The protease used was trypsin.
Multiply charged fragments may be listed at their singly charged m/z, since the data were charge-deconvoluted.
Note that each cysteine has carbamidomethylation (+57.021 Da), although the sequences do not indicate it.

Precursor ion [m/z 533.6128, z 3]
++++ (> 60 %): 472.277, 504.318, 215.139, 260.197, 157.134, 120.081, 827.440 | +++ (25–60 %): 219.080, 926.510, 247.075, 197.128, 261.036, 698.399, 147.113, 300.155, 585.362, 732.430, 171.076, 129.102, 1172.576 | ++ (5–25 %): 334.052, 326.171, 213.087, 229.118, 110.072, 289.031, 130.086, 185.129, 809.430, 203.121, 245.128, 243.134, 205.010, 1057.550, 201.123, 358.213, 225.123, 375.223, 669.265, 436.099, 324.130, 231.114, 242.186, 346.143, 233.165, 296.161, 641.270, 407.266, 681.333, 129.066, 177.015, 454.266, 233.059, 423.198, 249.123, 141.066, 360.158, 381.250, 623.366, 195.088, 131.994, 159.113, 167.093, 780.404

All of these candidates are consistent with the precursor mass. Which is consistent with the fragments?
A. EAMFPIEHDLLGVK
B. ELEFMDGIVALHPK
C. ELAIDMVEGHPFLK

Choice C (ELAIDMVEGHPFLK). Matched b and y ions by option: 1 for A, 2 for B and 10 for C.

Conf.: very high
Peak labels:
110.07 → immonium H
120.08 → immonium F
129.10 → y1-H2O+
130.09 → y1-NH3+
147.11 → y1+
157.13 → internal-LA-CO
167.09 → internal-GH-CO
185.13 → internal-LA
195.09 → internal-GH
201.12 → internal-ID-CO
203.12 → internal-MV-CO
215.14 → a2+
219.08 → internal-DM-CO
225.12 → b2-H2O+
229.12 → internal-ID
231.11 → internal-MV
242.19 → y2-H2O+
243.13 → b2+
245.13 → internal-PF
247.08 → internal-DM
260.20 → y2+
296.16 → b3-H2O+
300.16 → internal-AID
324.13 → internal-EGH
346.14 → internal-DMV
358.21 → internal-PFL
360.16 → internal-IDM
407.27 → y3+
423.20 → internal-VEGH
504.32 → y4+
698.40 → y6+
809.43 → y7-H2O+
827.44 → y7+
926.51 → y8+
1057.55 → y9+
1172.58 → y10+